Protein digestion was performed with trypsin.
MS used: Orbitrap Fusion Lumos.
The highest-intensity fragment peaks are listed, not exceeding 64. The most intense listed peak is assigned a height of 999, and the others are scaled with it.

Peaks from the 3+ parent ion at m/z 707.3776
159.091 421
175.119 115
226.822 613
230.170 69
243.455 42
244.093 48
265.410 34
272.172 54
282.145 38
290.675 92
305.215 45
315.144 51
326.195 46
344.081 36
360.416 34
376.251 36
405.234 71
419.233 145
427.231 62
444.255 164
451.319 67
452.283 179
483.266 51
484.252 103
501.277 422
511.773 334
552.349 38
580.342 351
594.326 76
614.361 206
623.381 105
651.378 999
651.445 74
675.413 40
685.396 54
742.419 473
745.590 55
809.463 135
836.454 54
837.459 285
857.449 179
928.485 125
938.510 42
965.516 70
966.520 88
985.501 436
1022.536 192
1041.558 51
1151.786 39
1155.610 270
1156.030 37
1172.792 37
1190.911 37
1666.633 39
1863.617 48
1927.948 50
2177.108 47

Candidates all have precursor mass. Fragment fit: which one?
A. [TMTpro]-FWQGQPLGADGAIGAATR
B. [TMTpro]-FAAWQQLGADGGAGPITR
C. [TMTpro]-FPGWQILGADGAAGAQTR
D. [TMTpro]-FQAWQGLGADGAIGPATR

Choice D ([TMTpro]-FQAWQGLGADGAIGPATR).

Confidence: confident
Annotated peaks: {"b3": 651.378, "y8": 742.419, "y11": 985.501, "y5": 501.277, "imm(W)": 159.091, "b2": 580.342, "b4": 837.459, "y13": 1155.610, "y6": 614.361, "b6": 1022.536, "y9": 857.449, "b1": 452.283, "y4": 444.255, "a4": 809.463, "y10": 928.485, "y1": 175.119, "a3": 623.381, "y5-NH3": 484.252, "b5": 965.516, "y4-NH3": 427.231, "y7": 685.396, "int(WQ)": 315.144, "y5-H2O": 483.266, "int(GAD)": 244.093, "whole tag": 305.215, "a2": 552.349}